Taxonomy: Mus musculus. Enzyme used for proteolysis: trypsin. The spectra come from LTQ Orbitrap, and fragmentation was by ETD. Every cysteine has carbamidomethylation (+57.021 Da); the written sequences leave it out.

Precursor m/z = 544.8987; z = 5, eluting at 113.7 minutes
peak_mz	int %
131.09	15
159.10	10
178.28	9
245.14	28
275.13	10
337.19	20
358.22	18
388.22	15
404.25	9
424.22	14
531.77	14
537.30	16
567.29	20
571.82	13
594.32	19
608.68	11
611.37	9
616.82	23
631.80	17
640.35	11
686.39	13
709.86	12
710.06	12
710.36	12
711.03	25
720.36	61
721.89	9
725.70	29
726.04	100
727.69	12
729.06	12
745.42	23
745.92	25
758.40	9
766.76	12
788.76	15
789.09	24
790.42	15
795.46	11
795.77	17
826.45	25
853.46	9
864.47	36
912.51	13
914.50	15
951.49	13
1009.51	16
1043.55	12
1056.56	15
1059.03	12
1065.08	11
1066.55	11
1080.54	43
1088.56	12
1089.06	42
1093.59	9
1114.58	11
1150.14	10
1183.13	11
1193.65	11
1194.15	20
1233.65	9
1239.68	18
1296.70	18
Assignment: FATSLGSAFHPVLPHYATVPRPLNK
Confidence: near certain, 99%
Error: -1.0 ppm | Explained intensity: 38% | Cleavages seen: 13 of 24 | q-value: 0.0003 | Organism: Mus musculus
Assignments: {"131.09": "z1", "245.14": "z2", "358.22": "z3", "611.37": "z5", "404.25": "z7^2", "571.82": "z10^2", "640.35": "z11^2", "745.42": "z13^2", "710.06": "z19^3", "729.06": "z20^3", "766.76": "z21^3", "795.77": "z22^3", "337.19": "c3", "424.22": "c4", "537.30": "c5", "594.32": "c6", "567.29": "c11^2", "616.82": "c12^2", "721.89": "c14^2", "790.42": "c15^2", "788.76": "c22^3", "826.45": "c23^3", "864.47": "c24^3", "745.92": "z13^2+i", "789.09": "c22^3+i"}